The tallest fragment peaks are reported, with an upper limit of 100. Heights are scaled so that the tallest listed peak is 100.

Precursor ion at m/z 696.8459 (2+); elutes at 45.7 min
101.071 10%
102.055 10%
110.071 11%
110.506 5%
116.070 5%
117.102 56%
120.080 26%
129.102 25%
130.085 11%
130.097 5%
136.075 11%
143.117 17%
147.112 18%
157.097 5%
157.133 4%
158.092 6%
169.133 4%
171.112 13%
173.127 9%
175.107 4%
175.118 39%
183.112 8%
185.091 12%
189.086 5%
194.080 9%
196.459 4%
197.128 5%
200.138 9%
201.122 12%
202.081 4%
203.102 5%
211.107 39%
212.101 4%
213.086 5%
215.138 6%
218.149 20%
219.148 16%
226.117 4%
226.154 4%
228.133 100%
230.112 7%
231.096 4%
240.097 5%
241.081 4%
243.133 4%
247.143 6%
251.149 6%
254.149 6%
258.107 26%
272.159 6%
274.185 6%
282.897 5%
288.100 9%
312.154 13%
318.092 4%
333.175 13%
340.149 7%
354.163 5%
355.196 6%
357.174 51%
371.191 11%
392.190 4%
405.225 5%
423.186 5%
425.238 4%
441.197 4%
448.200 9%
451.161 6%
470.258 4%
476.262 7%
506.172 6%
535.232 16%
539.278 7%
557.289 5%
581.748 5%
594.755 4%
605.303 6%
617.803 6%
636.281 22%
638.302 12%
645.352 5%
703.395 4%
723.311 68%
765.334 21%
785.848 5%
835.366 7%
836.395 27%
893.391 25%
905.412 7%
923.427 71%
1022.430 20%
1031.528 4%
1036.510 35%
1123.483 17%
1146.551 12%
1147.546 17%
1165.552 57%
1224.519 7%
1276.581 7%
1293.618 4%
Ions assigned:
- immonium Q, 101.071
- immonium E, 102.055
- y(1)-H2O, 129.102
- y(1)-NH3, 130.085
- y(1), 147.112
- int(ST), 189.086
- a(2), 200.138
- y(2)-NH3, 201.122
- b(2)-NH3, 211.107
- int(EL-CO), 215.138
- y(2), 218.149
- b(2), 228.133
- int(QE-CO), 230.112
- int(QE-H2O), 240.097
- int(EL), 243.133
- int(QE), 258.107
- int(SDD), 318.092
- y(3), 333.175
- b(3)-NH3, 340.149
- b(3), 357.174
- int(QEL), 371.191
- y(4), 448.200
- b(4), 470.258
- y(5), 535.232
- b(5)-H2O, 539.278
- b(5), 557.289
- y(6), 636.281
- y(12)-H2O++, 638.302
- y(7), 723.311
- y(8), 836.395
- y(9)-H2O, 905.412
- y(9), 923.427
- y(10), 1036.510
- y(11)-H2O, 1147.546
- y(11), 1165.552
- y(12)-NH3, 1276.581
- y(12), 1293.618
Peptide: VQELSISTSDDAK (confidence 99%)
Precursor mass error: -0.5 ppm
Backbone bonds with an ion: 12 of 12
Stretches of unproven order: none
Probably co-isolated: GLTTEQC(cam)EAMVR (2+), giving b(2) 171.112, y(1) 175.118, b(3) 272.159, y(2) 274.185, y(3) 405.225, y(4) 476.262, y(5) 605.303, y(6) 765.334, y(7) 893.391, y(8) 1022.430, y(9) 1123.483

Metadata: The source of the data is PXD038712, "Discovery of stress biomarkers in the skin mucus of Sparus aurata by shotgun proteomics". Species: Sparus aurata. Recorded for this sample: material: skin mucus; treatment: hypoxia. Enzyme used for proteolysis: trypsin. Measurements were performed with Q Exactive as the instrument.